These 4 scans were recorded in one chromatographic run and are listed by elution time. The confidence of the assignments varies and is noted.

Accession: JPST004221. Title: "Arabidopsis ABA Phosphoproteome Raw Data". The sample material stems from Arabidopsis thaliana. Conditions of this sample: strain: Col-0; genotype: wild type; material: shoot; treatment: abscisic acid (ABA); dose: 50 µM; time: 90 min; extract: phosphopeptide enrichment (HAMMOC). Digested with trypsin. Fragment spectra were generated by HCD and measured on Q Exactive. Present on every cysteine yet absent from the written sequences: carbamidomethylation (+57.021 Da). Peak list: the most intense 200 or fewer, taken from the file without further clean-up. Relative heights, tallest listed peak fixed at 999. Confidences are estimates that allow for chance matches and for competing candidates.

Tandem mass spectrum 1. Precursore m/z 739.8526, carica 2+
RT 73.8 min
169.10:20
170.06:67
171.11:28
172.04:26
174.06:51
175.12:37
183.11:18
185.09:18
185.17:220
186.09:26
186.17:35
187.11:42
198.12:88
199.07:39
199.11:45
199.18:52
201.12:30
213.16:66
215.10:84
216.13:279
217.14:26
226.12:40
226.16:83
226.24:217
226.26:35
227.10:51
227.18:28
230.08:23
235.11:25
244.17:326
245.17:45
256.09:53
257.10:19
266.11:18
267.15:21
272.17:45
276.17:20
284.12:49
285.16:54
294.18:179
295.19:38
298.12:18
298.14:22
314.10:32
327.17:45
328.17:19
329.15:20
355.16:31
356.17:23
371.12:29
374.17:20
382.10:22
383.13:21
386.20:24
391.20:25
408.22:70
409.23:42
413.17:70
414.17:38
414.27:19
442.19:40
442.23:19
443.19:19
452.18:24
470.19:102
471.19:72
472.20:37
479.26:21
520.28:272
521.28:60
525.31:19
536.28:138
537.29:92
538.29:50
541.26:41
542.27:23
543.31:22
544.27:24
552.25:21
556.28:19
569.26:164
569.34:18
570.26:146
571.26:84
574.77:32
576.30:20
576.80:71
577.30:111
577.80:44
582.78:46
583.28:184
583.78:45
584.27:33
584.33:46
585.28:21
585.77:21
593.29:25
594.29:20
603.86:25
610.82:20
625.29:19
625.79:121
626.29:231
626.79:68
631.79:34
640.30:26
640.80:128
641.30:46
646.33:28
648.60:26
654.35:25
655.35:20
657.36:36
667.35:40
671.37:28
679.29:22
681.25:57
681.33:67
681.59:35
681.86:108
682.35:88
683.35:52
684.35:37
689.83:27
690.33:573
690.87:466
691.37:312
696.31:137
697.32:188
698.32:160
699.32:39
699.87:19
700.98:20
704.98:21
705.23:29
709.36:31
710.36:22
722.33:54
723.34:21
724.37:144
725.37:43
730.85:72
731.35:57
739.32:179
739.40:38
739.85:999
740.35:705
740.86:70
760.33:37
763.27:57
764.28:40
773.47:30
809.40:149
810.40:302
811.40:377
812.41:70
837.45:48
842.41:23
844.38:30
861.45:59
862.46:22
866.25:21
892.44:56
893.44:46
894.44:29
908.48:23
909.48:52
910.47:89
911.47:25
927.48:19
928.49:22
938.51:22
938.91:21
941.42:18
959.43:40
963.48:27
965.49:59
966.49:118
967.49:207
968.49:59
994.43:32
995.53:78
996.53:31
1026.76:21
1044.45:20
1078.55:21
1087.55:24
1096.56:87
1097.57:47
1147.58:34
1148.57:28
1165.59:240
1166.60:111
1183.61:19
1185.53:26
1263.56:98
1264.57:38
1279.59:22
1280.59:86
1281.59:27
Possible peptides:
1) SKS[+79.9663]TGTIGFPEFK - 0.98
Interpreted peaks: 739.85 precursor^2+, 740.35 precursor^2+ isotope, 690.87 precursor-H3PO4^2+, 691.37 precursor-H3PO4^2+ isotope, 216.13 b2, 520.28 y4, 1165.59 y11-H3PO4, 294.18 y2, 724.37 y6, 1166.60 y11-H3PO4 isotope, 1263.56 y11, 198.12 b2-H2O, 1096.56 y10, 995.53 y9, 730.85 precursor-H2O^2+, 740.86 precursor^2+ 2nd isotope, 521.28 y4 isotope, 861.45 b9-H3PO4, 285.16 b3-H3PO4, 837.45 y7, 1097.57 y10 isotope, 199.11 b2-NH3, 725.37 y6 isotope, 959.43 b9, 667.35 y5, 295.19 y2 isotope, 1264.57 y11 isotope, 657.36 b7-H3PO4, 996.53 y9 isotope, 1185.53 b11, 217.14 b2 isotope, 544.27 b6-H3PO4, 386.20 b4-H3PO4, 1087.55 b11-H3PO4, 938.51 y8, 862.46 b9-H3PO4 isotope, 383.13 b3, 276.17 y2-H2O, 374.17 internal FPE, 941.42 b9-H2O

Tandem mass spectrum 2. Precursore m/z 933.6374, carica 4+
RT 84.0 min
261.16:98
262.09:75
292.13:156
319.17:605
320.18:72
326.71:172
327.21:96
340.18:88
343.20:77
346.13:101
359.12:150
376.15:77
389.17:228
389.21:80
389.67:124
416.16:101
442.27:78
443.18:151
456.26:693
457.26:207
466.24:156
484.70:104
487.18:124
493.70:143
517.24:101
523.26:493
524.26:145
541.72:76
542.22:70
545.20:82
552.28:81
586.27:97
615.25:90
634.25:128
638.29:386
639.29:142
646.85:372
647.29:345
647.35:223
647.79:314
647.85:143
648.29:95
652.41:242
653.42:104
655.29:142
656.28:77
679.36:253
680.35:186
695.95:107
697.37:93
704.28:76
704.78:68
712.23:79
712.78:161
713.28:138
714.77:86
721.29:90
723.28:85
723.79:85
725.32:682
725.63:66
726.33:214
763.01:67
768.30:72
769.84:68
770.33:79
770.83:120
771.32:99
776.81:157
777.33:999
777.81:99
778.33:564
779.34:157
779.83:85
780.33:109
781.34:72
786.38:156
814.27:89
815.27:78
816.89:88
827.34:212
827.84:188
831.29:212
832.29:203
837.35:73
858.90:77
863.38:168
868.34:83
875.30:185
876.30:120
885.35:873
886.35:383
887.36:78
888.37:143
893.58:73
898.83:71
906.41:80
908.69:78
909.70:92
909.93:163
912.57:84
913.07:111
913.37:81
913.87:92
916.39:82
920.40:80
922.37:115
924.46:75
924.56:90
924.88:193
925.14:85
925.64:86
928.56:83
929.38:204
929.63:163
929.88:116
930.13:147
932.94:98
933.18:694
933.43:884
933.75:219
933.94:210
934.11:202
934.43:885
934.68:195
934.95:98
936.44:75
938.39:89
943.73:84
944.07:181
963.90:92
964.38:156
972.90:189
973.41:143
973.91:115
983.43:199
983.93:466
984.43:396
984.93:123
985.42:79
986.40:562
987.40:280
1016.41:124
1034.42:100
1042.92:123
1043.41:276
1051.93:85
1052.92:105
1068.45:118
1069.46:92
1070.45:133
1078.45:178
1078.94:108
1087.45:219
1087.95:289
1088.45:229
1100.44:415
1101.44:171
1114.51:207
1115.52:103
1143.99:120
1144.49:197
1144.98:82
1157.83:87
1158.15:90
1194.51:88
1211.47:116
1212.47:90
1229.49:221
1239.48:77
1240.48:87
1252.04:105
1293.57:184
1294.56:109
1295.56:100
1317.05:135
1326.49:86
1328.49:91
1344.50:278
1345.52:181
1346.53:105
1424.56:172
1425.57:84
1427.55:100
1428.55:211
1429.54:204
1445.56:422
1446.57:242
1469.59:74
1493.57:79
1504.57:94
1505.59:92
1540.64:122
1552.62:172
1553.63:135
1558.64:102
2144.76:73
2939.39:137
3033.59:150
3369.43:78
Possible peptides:
1) DQDQFAYHM[+15.9949]SNAQTW[+3.9949]TSAALTDENTCSDGFSGR - 0.90
Interpreted peaks: 885.35 y8, 725.32 y7, 319.17 y3, 986.40 y9, 523.26 y5, 1445.56 y13, 1100.44 y10, 638.29 y6, 886.35 y8 isotope, 1087.95 b19^2+ isotope, 987.40 y9 isotope, 1344.50 y12, 1043.41 b18-NH3^2+, 1446.57 y13 isotope, 1088.45 b19^2+ 2nd isotope, 1229.49 y11, 1087.45 b19^2+, 726.33 y7 isotope, 827.34 b14^2+, 1428.55 y13-NH3, 929.38 precursor-NH3^4+, 1429.54 y13-NH3 isotope, 1144.49 b20^2+ isotope, 972.90 b16^2+, 827.84 b14^2+ isotope, 1078.45 b19-H2O^2+, 1424.56 b12, 1552.62 b13, 1101.44 y10 isotope, 929.63 precursor-NH3^4+ isotope, 712.78 b12^2+, 776.81 b13^2+, 292.13 internal TW[+3.9949], 466.24 y4, 964.38 b16-NH3^2+, 443.18 y8^2+, 359.12 b3, 930.13 precursor-NH3^4+ 3rd isotope, 524.26 y5 isotope, 973.41 b16^2+ isotope, 493.70 y9^2+, 639.29 y6 isotope, 713.28 b12^2+ isotope, 1553.63 b13 isotope, 634.25 b5, 487.18 b4, 1016.41 b17^2+, 1042.92 b18-H2O^2+, 1540.64 y14-H2O, 1143.99 b20^2+, 770.83 y14-H2O^2+, 929.88 precursor-NH3^4+ 2nd isotope, 1211.47 y11-H2O, 973.91 b16^2+ 2nd isotope, 922.37 b15^2+, 780.33 y14^2+ isotope, 1078.94 b19-H2O^2+ isotope, 1252.04 b22^2+, 484.70 y9-H2O^2+, 1558.64 y14, 346.13 internal TDE, 1427.55 y13-H2O, 771.32 y14-H2O^2+ isotope, 963.90 b16-H2O^2+, 913.87 b15-H2O^2+ isotope, 615.25 y11^2+, 1212.47 y11-H2O isotope, 1194.51 b21^2+, 1240.48 b10 isotope, 714.77 y13-NH3^2+, 1326.49 y12-H2O, 723.28 y13^2+, 723.79 y13^2+ isotope, 779.83 y14^2+, 1051.93 b18^2+, 868.34 b7, 913.37 b15-H2O^2+, 887.36 y8 2nd isotope, 343.20 internal SAAL, 1239.48 b10, 541.72 y10-H2O^2+, 262.09 internal TC, 768.30 b13-NH3^2+, 320.18 y3 isotope

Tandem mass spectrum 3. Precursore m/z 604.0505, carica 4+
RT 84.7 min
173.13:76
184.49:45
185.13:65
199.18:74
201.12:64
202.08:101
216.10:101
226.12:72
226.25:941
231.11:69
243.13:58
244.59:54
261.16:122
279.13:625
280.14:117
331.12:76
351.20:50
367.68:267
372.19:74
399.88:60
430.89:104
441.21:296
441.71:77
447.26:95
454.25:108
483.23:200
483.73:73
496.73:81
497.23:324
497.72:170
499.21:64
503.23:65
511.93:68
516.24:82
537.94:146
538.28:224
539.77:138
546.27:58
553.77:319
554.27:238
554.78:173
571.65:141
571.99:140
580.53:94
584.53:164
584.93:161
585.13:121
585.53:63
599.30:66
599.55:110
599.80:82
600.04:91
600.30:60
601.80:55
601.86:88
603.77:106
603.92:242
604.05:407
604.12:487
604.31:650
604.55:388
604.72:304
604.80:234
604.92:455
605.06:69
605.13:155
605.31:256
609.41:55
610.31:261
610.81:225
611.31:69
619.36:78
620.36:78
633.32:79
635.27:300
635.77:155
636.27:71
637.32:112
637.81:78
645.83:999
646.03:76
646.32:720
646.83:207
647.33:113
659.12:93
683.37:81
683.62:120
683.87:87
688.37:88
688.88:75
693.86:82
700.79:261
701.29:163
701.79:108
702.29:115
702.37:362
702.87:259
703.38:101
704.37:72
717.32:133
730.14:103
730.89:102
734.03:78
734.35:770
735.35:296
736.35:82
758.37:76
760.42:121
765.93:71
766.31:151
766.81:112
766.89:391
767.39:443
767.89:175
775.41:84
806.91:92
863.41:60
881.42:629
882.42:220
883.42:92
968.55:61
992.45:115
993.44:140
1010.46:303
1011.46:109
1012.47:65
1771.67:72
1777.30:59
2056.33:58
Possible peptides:
1) TNDGKPENHILAIEFDT[-18.0106]FQNK - 0.60
2) TNDGKPENHILAIEFD[-18.0106]TFQNK - 0.30
The site of the modification is ambiguous.
Interpreted peaks for the leading candidate: 645.83 b12^2+, 734.35 y6, 646.32 b12^2+ isotope, 881.42 y7, 767.39 b14^2+ isotope, 604.05 precursor^4+, 766.89 b14^2+, 702.37 b13^2+, 497.23 b9^2+, 553.77 b10^2+, 1010.46 y8, 441.21 y7^2+, 735.35 y6 isotope, 367.68 y6^2+, 610.31 b11^2+, 702.87 b13^2+ isotope, 554.27 b10^2+ isotope, 610.81 b11^2+ isotope, 882.42 y7 isotope, 646.83 b12^2+ 2nd isotope, 767.89 b14^2+ 2nd isotope, 497.72 b9^2+ isotope, 993.44 b9, 717.32 y6-NH3, 261.16 y2, 992.45 y8-H2O, 647.33 b12^2+ 3rd isotope, 637.32 b12-NH3^2+, 599.55 precursor-H2O^4+, 1011.46 y8 isotope, 430.89 b12^3+, 216.10 b2, 703.38 b13^2+ 2nd isotope, 883.42 y7 2nd isotope, 599.80 precursor-NH3^4+, 736.35 y6 2nd isotope, 516.24 b5, 693.86 b13-NH3^2+, 496.73 y8-H2O^2+, 633.32 y16^3+, 637.81 b12-NH3^2+ isotope, 441.71 y7^2+ isotope, 758.37 b14-NH3^2+, 331.12 b3, 372.19 y3-NH3, 704.37 internal PENHIL, 611.31 b11^2+ 2nd isotope, 231.11 internal T[-18.0106]F, 1012.47 y8 2nd isotope, 185.13 internal LA, 499.21 b5-NH3, 863.41 y7-H2O, 243.13 internal IE, 601.80 b11-NH3^2+

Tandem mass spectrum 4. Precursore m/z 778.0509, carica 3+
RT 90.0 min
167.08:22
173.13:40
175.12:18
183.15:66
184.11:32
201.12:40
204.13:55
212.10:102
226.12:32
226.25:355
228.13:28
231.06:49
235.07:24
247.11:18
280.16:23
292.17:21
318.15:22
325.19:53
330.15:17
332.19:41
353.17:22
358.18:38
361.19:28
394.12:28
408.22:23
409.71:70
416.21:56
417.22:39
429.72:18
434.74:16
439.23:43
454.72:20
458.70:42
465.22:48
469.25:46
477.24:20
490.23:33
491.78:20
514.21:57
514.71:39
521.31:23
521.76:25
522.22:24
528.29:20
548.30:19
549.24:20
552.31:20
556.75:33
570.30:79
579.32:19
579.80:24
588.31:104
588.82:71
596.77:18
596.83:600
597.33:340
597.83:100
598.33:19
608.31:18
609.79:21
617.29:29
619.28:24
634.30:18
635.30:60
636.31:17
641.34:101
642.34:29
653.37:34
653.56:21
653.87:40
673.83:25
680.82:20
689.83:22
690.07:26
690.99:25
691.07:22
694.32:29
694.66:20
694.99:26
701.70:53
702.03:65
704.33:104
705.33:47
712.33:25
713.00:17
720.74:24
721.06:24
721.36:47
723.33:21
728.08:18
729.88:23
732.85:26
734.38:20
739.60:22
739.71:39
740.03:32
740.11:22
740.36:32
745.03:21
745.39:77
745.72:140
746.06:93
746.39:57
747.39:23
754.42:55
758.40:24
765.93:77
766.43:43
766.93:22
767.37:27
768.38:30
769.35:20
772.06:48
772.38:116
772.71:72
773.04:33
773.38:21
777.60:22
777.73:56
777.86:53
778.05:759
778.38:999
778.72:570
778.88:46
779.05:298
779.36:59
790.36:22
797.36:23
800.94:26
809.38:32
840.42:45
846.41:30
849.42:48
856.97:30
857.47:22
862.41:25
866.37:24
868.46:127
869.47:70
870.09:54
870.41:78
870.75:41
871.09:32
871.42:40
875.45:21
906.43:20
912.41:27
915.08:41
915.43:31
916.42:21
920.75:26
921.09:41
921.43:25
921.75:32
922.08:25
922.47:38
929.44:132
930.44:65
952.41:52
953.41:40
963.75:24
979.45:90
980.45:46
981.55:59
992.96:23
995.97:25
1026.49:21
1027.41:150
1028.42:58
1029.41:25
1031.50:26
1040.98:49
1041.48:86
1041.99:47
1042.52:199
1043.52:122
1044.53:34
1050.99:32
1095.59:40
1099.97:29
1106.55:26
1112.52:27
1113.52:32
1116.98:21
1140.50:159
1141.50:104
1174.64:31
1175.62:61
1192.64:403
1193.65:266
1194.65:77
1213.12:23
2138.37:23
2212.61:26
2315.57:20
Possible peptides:
1) DDYKIS[+79.9663]PQIPNLNLATHQGK - 0.99
Interpreted peaks: 778.38 precursor^3+ isotope, 778.05 precursor^3+, 596.83 y11^2+, 778.72 precursor^3+ 2nd isotope, 1192.64 y11, 597.33 y11^2+ isotope, 779.05 precursor^3+ 3rd isotope, 1193.65 y11 isotope, 1042.52 b9-H3PO4, 1140.50 b9, 1027.41 b8, 745.72 precursor-H3PO4^3+ isotope, 929.44 b8-H3PO4, 868.46 y8, 1043.52 b9-H3PO4 isotope, 772.38 precursor-NH3^3+, 704.33 b6-H3PO4, 588.31 y11-NH3^2+, 1141.50 b9 isotope, 212.10 internal PN, 641.34 y6, 597.83 y11^2+ 2nd isotope, 746.06 precursor-H3PO4^3+ 2nd isotope, 570.30 y5, 745.39 precursor-H3PO4^3+, 765.93 y14^2+, 1194.65 y11 2nd isotope, 772.71 precursor-NH3^3+ isotope, 588.82 y11-NH3^2+ isotope, 869.47 y8 isotope, 930.44 b8-H3PO4 isotope, 1175.62 y11-NH3, 635.30 b5, 981.55 y9, 1028.42 b8 isotope, 746.39 precursor-H3PO4^3+ 3rd isotope, 514.21 b8^2+, 754.42 y7, 204.13 y2, 325.19 internal IPN, 231.06 b2, 849.42 y15^2+, 465.22 b8-H3PO4^2+, 705.33 b6-H3PO4 isotope, 469.25 y4, 840.42 y15-H2O^2+, 439.23 internal PNLN, 766.43 y14^2+ isotope, 332.19 y3, 653.87 y12^2+ isotope, 1095.59 y10, 514.71 b8^2+ isotope, 653.37 y12^2+, 1044.53 b9-H3PO4 2nd isotope, 773.04 precursor-NH3^3+ 2nd isotope, 226.12 internal PQ, 184.11 internal PN-CO, 1174.64 y11-H2O, 846.41 b14^2+, 856.97 y16-H3PO4^2+, 617.29 b5-H2O, 642.34 y6 isotope, 228.13 internal NL, 394.12 b3, 732.85 b12^2+, 521.76 b9-H3PO4^2+, 522.22 b4, 619.28 b10^2+, 857.47 y16-H3PO4^2+ isotope, 766.93 y14^2+ 2nd isotope, 773.38 precursor-NH3^3+ 3rd isotope, 292.17 internal YK, 598.33 y11^2+ 3rd isotope, 548.30 y10^2+, 434.74 y8^2+